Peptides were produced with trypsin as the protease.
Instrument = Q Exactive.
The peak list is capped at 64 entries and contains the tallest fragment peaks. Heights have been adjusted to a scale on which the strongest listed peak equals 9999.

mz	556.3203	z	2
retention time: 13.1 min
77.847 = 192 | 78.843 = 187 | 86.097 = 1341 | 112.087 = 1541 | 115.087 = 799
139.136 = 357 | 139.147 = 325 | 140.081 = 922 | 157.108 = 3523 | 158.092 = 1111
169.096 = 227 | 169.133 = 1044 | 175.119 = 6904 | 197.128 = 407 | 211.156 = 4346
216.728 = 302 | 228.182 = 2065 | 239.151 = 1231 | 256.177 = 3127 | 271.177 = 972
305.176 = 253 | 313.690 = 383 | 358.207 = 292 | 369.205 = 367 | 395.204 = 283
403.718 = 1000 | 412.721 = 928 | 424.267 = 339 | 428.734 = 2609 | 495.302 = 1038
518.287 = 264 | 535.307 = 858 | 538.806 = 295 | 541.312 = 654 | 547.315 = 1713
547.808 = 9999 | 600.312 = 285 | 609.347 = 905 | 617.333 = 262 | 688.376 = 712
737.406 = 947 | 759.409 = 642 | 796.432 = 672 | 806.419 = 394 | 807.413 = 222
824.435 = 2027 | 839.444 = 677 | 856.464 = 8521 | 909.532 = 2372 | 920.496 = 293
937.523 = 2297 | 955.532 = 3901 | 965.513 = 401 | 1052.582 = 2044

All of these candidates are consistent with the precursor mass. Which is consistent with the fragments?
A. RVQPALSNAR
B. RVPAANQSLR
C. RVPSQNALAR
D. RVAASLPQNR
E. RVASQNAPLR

B
b and y ions matched: 6 for A, 17 for B, 7 for C, 6 for D and 8 for E.

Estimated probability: 0.99
Fragment assignments:
Imm-L/I: 86.097
Imm-R-NH3: 112.087
y1-H2O+: 157.108
y1-NH3+: 158.092
int. PA: 169.096
int. VP-CO: 169.133
y1+: 175.119
int. VP: 197.128
a2+: 228.182
b2-NH3+: 239.151
b2+: 256.177
y2-NH3+: 271.177
b6++: 305.176
y3-NH3+: 358.207
b7++: 369.205
b8-H2O++: 403.718
b8++: 412.721
b4+: 424.267
y8++: 428.734
b5+: 495.302
prec-H2O++: 547.315
prec-NH3++: 547.808
y5-NH3+: 600.312
b6+: 609.347
y5+: 617.333
y6+: 688.376
b7+: 737.406
y7+: 759.409
b8-H2O+: 806.419
b8-NH3+: 807.413
b8+: 824.435
y8-NH3+: 839.444
y8+: 856.464
a9+: 909.532
b9-NH3+: 920.496
b9+: 937.523
y9+: 955.532